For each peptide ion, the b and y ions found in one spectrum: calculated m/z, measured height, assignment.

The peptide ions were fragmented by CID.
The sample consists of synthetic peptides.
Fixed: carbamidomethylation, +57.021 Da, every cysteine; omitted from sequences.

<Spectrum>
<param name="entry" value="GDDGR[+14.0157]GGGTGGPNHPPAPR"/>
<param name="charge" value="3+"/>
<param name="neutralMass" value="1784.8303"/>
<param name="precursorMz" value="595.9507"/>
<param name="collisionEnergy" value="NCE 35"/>
<mz>537.314 500.260 550.783 625.269 440.262 269.161 806.367 1112.472 674.373 757.840 901.376 443.238 607.805 636.316 686.285 807.398 1249.530 337.690 345.104 471.749 572.242 579.294 673.795 844.354 272.172 286.625 556.739 749.885 787.333 788.416 885.469</mz>
<intensity>999 878 878 327 189 155 155 103 86 69 69 52 52 52 52 52 52 34 34 34 34 34 34 34 17 17 17 17 17 17 17</intensity>
<ion>"y(5)+" "y(10)++" "y(11)++" "b(14)++" "y(4)+" "y(5)++" "b(18)++" "b(13)+" "y(6)+" "b(17)++" "b(11)+" "y(8)++" "y(13)++" "y(14)++" "b(8)+" "y(17)++" "b(14)+" "y(6)++" "b(4)+" "y(9)++" "b(6)+" "y(12)++" "b(15)++" "b(10)+" "y(2)+" "b(6)++" "b(13)++" "y(16)++" "b(9)+" "y(7)+" "y(8)+"</ion>
</Spectrum>

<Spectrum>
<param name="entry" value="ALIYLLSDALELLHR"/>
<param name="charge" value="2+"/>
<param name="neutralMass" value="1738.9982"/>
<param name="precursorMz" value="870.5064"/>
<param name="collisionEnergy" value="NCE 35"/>
<mz>1053.569 1166.653 851.510 721.904 667.389 966.537 574.360 780.473 538.346 461.276 640.372 960.540 425.262 687.444 834.988 1202.667 1279.737 774.476 778.446 312.178 1073.624 1315.751 1442.800 1565.894 298.213 426.259 527.288 583.830 783.451 889.503 1428.835</mz>
<intensity>999 629 481 444 407 370 333 333 296 222 222 222 185 185 185 185 185 148 148 111 111 111 111 111 74 74 74 37 37 37 37</intensity>
<ion>"y(9)+" "y(10)+" "y(7)+" "y(12)++" "y(5)+" "y(8)+" "b(5)+" "y(6)+" "y(4)+" "b(4)+" "y(11)++" "b(9)+" "y(3)+" "b(6)+" "y(14)++" "b(11)+" "y(11)+" "b(7)+" "y(13)++" "y(2)+" "b(10)+" "b(12)+" "y(12)+" "b(14)+" "b(3)+" "y(7)++" "y(9)++" "y(10)++" "b(14)++" "b(8)+" "b(13)+"</ion>
</Spectrum>

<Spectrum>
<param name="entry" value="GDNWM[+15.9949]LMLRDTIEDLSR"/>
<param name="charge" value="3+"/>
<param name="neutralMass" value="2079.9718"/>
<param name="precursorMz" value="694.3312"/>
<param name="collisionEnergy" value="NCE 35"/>
<mz>619.305 732.389 674.848 731.844 804.908 620.213 897.948 552.786 733.297 609.328 490.262 948.463 954.969 567.265 796.366 833.436 624.779 910.421 977.422 375.235 853.879 864.338 953.937 262.151 473.178 287.099 366.698 474.735 1133.523 1349.598</mz>
<intensity>999 999 779 571 519 389 376 311 311 285 221 182 182 156 143 130 104 104 104 91 78 78 65 52 52 26 26 26 26 26</intensity>
<ion>"y(5)+" "y(6)+" "y(11)++" "b(12)++" "y(13)++" "b(5)+" "y(14)++" "y(9)++" "b(6)+" "y(10)++" "y(4)+" "y(8)+" "y(15)++" "b(9)++" "b(13)++" "y(7)+" "b(10)++" "b(15)++" "b(8)+" "y(3)+" "b(14)++" "b(7)+" "b(16)++" "y(2)+" "b(4)+" "b(3)+" "y(6)++" "y(8)++" "b(9)+" "b(11)+"</ion>
</Spectrum>

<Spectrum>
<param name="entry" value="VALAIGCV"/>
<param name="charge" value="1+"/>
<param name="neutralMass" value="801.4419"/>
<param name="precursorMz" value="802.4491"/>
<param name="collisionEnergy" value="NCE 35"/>
<mz>685.370 468.318 448.222 632.344 355.234 519.260 525.340 284.197 278.117 335.138 703.381</mz>
<intensity>999 729 500 470 460 400 360 120 100 90 40</intensity>
<ion>"b(7)+" "b(5)+" "y(4)+" "y(6)+" "b(4)+" "y(5)+" "b(6)+" "b(3)+" "y(2)+" "y(3)+" "y(7)+"</ion>
</Spectrum>

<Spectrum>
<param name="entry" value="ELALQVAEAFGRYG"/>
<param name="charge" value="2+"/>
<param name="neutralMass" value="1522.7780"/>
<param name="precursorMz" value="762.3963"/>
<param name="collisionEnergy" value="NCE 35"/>
<mz>643.349 725.419 452.225 870.410 599.294 1285.690 670.331 1072.567 799.373 969.479 654.382 925.499 854.462 1097.537 395.204 1129.589 239.103 555.314 1210.621 697.875 314.171 427.255 1281.659 641.333 605.814</mz>
<intensity>999 519 310 290 240 230 210 210 180 170 150 140 120 120 70 70 50 50 50 40 30 30 30 20 10</intensity>
<ion>"b(12)++" "b(7)+" "y(4)+" "y(8)+" "y(5)+" "b(12)+" "y(6)+" "b(10)+" "y(7)+" "y(9)+" "b(6)+" "b(9)+" "b(8)+" "y(10)+" "y(3)+" "b(11)+" "y(2)+" "b(5)+" "y(11)+" "y(13)++" "b(3)+" "b(4)+" "y(12)+" "y(12)++" "y(11)++"</ion>
</Spectrum>

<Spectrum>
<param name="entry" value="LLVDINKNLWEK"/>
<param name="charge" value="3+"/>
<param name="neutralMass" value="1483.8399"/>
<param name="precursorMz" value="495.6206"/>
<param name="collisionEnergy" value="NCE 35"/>
<mz>629.843 686.385 227.175 522.795 580.309 462.235 689.362 466.253 441.271 554.355 575.319</mz>
<intensity>999 150 90 50 50 40 40 30 20 20 10</intensity>
<ion>"y(10)++" "y(11)++" "b(2)+" "y(8)++" "y(9)++" "y(3)+" "y(5)+" "y(7)++" "b(4)+" "b(5)+" "y(4)+"</ion>
</Spectrum>

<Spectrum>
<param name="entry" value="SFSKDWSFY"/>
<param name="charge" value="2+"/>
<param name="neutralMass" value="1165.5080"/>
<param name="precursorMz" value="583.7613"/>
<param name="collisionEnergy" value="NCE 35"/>
<mz>985.441 932.415 838.373 751.341 235.108 182.081 329.150 493.224 565.262 416.182 845.383 540.245 322.140 450.235 466.711 602.261 717.288</mz>
<intensity>999 949 330 300 260 210 210 210 120 110 80 40 30 30 30 30 30</intensity>
<ion>"b(8)+" "y(7)+" "b(7)+" "b(6)+" "b(2)+" "y(1)+" "y(2)+" "b(8)++" "b(5)+" "y(3)+" "y(6)+" "y(8)++" "b(3)+" "b(4)+" "y(7)++" "y(4)+" "y(5)+"</ion>
</Spectrum>

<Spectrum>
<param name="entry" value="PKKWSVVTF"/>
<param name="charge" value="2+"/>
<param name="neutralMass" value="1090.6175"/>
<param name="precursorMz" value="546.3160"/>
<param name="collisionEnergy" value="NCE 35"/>
<mz>463.777 825.498 267.134 413.253 726.430 866.477 926.546 226.155 166.086 497.790 540.329 366.202 354.250 627.361 738.382 363.719 994.572</mz>
<intensity>999 679 490 260 250 220 170 120 110 80 70 60 50 50 50 20 20</intensity>
<ion>"b(8)++" "b(7)+" "y(2)+" "b(7)++" "b(6)+" "y(7)+" "b(8)+" "b(2)+" "y(1)+" "y(8)++" "b(4)+" "y(3)+" "b(3)+" "b(5)+" "y(6)+" "b(6)++" "y(8)+"</ion>
</Spectrum>

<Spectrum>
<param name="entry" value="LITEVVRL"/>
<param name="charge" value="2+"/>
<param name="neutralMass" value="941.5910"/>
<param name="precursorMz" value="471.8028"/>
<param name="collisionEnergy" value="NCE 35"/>
<mz>716.430 227.175 406.255 387.271 358.719 486.340 615.382 288.203 556.334 328.223 415.261 811.504 457.266 655.403 243.674 829.514</mz>
<intensity>999 300 240 140 130 110 100 80 80 60 60 60 50 50 10 10</intensity>
<ion>"y(6)+" "b(2)+" "b(7)++" "y(3)+" "y(6)++" "y(4)+" "y(5)+" "y(2)+" "b(5)+" "b(3)+" "y(7)++" "b(7)+" "b(4)+" "b(6)+" "y(4)++" "y(7)+"</ion>
</Spectrum>

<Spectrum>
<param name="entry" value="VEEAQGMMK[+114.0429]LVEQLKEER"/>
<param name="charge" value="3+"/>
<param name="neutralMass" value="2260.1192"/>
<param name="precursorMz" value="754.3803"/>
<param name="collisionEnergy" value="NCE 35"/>
<mz>852.942 1017.011 916.971 952.490 824.431 1081.533 693.391 745.319 304.162 931.484 429.198 561.299 229.118 358.161 674.383 1030.553 802.442 979.490 557.257 572.322 758.911 433.204 515.780 616.294 730.350 466.246 876.359 1044.011 1143.637 401.725 614.278 665.828 794.379 914.968 1118.497 559.752 850.921 1231.581 337.695 1330.649</mz>
<intensity>999 909 709 609 220 220 210 170 140 120 100 100 90 90 90 90 80 80 70 70 70 60 60 60 60 40 40 40 40 30 30 30 30 30 30 20 20 20 10 10</intensity>
<ion>"y(13)++" "y(16)++" "y(14)++" "y(15)++" "y(12)++" "y(17)++" "y(10)++" "b(7)+" "y(2)+" "y(7)+" "b(4)+" "y(4)+" "b(2)+" "b(3)+" "y(5)+" "y(8)+" "y(6)+" "b(16)++" "b(5)+" "y(9)++" "y(11)++" "y(3)+" "y(8)++" "b(10)++" "b(12)++" "y(7)++" "b(8)+" "b(17)++" "y(9)+" "y(6)++" "b(6)+" "b(11)++" "b(13)++" "b(15)++" "b(9)+" "b(9)++" "b(14)++" "b(10)+" "y(5)++" "b(11)+"</ion>
</Spectrum>

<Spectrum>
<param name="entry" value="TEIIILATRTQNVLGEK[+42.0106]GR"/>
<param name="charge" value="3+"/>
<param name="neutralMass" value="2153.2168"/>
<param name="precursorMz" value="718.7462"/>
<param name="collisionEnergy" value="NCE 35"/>
<mz>914.505 588.310 727.422 701.394 700.884 783.964 677.888 736.402 962.571 683.434 792.944 906.029 620.867 650.360 812.475 849.487 962.049 876.996 531.289 570.350 572.309 855.519 1011.620 231.098 556.837 990.560 344.182 402.246 457.266 754.471 232.140 351.201 457.756 521.786 800.462 1112.667 506.314 1042.564 1143.612 1453.837</mz>
<intensity>999 450 340 320 300 210 160 160 130 90 90 90 70 70 70 70 70 60 50 50 50 50 50 40 40 40 30 30 30 30 20 20 20 20 20 20 10 10 10 10</intensity>
<ion>"y(8)+" "y(5)+" "b(13)++" "y(6)+" "y(12)++" "b(14)++" "b(12)++" "y(13)++" "y(17)++" "b(6)+" "y(14)++" "y(16)++" "b(11)++" "y(11)++" "b(15)++" "y(15)++" "b(17)++" "b(16)++" "y(4)+" "b(5)+" "y(10)++" "b(8)+" "b(9)+" "b(2)+" "b(10)++" "b(18)++" "b(3)+" "y(3)+" "b(4)+" "b(7)+" "y(2)+" "y(6)++" "y(8)++" "y(9)++" "y(7)+" "b(10)+" "b(9)++" "y(9)+" "y(10)+" "b(13)+"</ion>
</Spectrum>